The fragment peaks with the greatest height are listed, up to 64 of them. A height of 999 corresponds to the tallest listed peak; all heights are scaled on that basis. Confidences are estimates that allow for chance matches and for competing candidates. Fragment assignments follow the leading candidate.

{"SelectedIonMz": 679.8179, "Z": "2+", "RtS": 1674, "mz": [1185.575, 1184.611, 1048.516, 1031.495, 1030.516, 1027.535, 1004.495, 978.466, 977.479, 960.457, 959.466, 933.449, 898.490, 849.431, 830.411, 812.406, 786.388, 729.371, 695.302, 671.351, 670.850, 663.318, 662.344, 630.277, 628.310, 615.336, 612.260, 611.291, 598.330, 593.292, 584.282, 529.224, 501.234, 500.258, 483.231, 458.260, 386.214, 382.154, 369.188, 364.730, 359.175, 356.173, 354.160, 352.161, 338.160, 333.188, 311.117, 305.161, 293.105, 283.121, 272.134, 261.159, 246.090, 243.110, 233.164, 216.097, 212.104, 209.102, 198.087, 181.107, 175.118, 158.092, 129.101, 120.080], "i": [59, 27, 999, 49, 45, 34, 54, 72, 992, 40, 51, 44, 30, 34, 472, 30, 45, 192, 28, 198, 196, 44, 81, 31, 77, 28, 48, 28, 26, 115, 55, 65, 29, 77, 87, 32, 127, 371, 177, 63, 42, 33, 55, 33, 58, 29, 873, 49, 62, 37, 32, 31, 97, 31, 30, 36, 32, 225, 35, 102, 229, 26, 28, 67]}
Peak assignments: y1 +R (175.118) | y3 +PN (386.214) | y4 +N (500.258) | y5 +Q (628.310) | y7 +TT (830.411) | y8 +F (977.479) | y9 +A (1048.516) | y10 +H (1185.575) | y10++ (593.292) | b2 +[Acetyl]-MH (311.117) | b3 +A (382.154) | b4 +F (529.224) | y1-NH3 (158.092) | y2-NH3 (272.134) | y3-NH3 (369.188) | y4-NH3 (483.231) | y5-NH3 (611.291) | y7-H2O (812.406) | y8-H2O (959.466) | y8-NH3 (960.457) | y9-NH3 (1031.495) | y10-H2O++ (584.282) | b2-H2O (293.105) | b5-H2O (612.260) | a2 (283.121) | a3 (354.160) | int(HA-CO) (181.107) | int(HA) (209.102) | int(NP) (212.104) | int(QN) (243.110) | int(HAF) (356.173) | F immonium (120.080)
Rank 1: [Acetyl]-MHAFTTQNPNR
Assignment confidence: confident
Modifications: acetylation on the N-terminus
Calculated monoisotopic mass: 1357.6197 Da
Matched intensity: 76%
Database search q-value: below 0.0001
From protein: Acyl-coenzyme A thioesterase 3 (Acot3, Q9QYR7)
Location: 1-11
Measured neutral mass: 1357.621 Da

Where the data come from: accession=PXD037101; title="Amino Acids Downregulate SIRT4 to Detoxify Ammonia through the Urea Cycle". The specimen is from Mus musculus. Sample details: material: liver; extract: carbamyl-lysine peptide immunoenrichment. Proteolytic enzyme: trypsin. Instrument = Orbitrap Fusion Lumos; fragmentation = HCD.